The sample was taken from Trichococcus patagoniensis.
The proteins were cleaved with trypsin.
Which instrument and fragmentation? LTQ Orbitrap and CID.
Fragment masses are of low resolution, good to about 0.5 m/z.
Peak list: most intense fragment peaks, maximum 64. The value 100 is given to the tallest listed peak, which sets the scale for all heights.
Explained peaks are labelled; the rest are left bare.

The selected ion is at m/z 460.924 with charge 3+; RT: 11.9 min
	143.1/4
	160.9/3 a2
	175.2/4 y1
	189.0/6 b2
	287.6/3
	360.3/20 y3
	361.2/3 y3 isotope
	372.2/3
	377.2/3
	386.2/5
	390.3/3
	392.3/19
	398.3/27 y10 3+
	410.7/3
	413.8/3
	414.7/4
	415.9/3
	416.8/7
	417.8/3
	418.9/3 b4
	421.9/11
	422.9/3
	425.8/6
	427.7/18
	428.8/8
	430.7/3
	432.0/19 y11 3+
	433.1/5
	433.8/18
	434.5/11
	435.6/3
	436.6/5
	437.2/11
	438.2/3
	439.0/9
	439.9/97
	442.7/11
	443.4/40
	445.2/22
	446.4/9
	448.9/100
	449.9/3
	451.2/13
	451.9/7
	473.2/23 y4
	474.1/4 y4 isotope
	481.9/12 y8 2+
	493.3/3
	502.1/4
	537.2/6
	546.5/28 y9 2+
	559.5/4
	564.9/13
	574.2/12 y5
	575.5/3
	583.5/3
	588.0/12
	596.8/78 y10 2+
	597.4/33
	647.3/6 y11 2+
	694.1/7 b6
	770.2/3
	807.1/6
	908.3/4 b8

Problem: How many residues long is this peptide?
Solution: Residue count: 12.

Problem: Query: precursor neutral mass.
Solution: By the relation M = (m/z − 1.00728) × 3, M is 1379.750 Da.

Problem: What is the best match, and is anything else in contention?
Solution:
* STTEKM[+15.9949]ITLGKR - 99%

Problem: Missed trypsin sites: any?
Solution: No cut occurred after K5 and K11, so the count is 2.

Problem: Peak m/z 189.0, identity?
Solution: At m/z 189.0 the ion is b2, which denotes the first 2 residues (ST), charge 1+.

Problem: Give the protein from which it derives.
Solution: Large ribosomal subunit protein bL17 (rplQ, A0A2T5IP66), residues 42 to 53.

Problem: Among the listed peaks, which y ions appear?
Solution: y1, y3, y4, y5, y8, y9, y10 and y11.